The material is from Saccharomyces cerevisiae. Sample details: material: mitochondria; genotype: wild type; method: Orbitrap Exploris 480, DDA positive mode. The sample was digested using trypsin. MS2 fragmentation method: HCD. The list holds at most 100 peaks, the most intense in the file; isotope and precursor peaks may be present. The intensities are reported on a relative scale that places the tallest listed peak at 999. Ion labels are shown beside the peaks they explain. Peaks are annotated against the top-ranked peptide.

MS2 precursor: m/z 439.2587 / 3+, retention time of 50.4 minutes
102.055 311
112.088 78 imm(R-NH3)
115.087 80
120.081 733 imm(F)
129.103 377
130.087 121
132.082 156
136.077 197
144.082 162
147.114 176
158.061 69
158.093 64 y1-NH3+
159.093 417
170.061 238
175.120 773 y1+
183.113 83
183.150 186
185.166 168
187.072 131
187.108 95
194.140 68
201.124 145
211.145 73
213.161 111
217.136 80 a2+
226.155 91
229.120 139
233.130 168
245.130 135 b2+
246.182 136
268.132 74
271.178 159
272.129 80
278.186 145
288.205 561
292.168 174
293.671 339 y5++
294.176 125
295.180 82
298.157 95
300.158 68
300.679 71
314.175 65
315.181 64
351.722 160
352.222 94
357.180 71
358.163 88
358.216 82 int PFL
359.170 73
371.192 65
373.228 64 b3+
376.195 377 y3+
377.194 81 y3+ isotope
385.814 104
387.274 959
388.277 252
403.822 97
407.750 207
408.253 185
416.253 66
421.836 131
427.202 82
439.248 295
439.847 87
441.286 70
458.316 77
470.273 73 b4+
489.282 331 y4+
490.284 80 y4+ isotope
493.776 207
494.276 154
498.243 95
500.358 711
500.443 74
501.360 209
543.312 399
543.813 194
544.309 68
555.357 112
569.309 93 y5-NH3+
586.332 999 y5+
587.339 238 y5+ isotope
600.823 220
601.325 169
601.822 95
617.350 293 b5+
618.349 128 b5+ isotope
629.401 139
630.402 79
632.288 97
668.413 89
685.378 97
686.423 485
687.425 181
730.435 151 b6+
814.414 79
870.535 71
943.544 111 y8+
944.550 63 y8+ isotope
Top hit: FPKPFLPLSNR (99%)
Explained intensity: 29%
Bond coverage: 8 of 10
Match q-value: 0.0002
Taxon: Saccharomyces cerevisiae
Order not fixed by the main ion series: F1-P2, S9-N10